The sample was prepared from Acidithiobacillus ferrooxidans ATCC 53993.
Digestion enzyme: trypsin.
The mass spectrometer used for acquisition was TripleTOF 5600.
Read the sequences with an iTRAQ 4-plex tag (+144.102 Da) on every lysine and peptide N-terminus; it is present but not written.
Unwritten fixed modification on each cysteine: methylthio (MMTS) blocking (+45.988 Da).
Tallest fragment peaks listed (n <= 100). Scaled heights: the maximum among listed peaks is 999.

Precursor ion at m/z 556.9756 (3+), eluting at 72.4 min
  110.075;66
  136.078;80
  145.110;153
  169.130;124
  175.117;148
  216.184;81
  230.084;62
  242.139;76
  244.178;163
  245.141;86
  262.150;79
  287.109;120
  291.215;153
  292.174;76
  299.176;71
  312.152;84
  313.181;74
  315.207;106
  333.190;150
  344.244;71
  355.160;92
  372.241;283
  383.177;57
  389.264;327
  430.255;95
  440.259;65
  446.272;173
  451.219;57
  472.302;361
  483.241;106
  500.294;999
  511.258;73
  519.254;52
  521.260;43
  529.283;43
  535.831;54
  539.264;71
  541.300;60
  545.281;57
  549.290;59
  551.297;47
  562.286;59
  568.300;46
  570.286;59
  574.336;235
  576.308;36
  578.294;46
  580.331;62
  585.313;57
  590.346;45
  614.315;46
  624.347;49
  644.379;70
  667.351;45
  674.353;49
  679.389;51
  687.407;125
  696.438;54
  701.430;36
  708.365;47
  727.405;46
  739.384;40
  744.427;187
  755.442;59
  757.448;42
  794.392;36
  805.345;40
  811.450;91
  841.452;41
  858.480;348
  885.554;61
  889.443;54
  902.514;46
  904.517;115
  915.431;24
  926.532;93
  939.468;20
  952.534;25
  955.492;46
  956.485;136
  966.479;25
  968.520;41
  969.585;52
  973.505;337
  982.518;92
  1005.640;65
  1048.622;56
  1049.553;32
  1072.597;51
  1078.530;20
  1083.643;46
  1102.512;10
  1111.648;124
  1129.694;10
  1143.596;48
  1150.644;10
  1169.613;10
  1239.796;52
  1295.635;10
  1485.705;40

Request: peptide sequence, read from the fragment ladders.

The precursor's neutral mass is 1667.905 Da, given m/z 556.9756 and charge 3+.

The y ions, taken from the C-terminus, build up from water plus a proton (19.018):
y1 175.117: +156.099 = R
y2 262.150: +87.033 = S
y3 333.190: +71.040 = A
y4 446.272: +113.082 = L/I
y5 574.336: +128.064 = Q
y6 687.407: +113.071 = L/I
y7 744.427: +57.020 = G
y8 858.480: +114.053 = N
y9 973.505: +115.025 = D
y11 1169.613: +196.108 = a gap (could be P + V, in either order)
Step from the final y ion to the whole peptide (MH+): 499.30 = an unread stretch

Beginning at a proton (1.007), read the b ions from the N-terminus:
b1 244.178: +243.171 = V with the terminal +144.10
b? 372.241: +128.063 = a gap (could be Q, or A + G, in either order)
b? 500.294: +128.053 = Q
b? 811.450: +311.156 = an unread stretch
b? 982.518: +171.068 = a gap (could be G + N, in either order)

These singly charged ions give only part of the sequence: V[128.063]Q[196.108]DNGLQLASR. L stands for leucine or isoleucine, which have the same mass.

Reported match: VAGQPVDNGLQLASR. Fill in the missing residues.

128.063 = AG (calculated 128.059)
196.108 = PV (calculated 196.121)
Whole peptide: calculated 1667.908 Da, measured 1667.905.

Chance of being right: 99%
Fragment ions: 500.29 -> b4, 472.30 -> a4, 858.48 -> y8, 973.51 -> y9, 372.24 -> b3, 574.34 -> y5, 744.43 -> y7, 446.27 -> y4, 244.18 -> b1, 145.11 -> intact tag, 333.19 -> y3, 175.12 -> y1, 956.49 -> y9-NH3, 687.41 -> y6, 982.52 -> b9, 811.45 -> b7, 216.18 -> a1, 262.15 -> y2, 344.24 -> a3, 580.33 -> b5-NH3, 585.31 -> y11++, 679.39 -> b6-NH3, 551.30 -> parent-NH3+++, 727.41 -> y7-NH3, 955.49 -> y9-H2O, 841.45 -> y8-NH3, 576.31 -> y11-H2O++, 1169.61 -> y11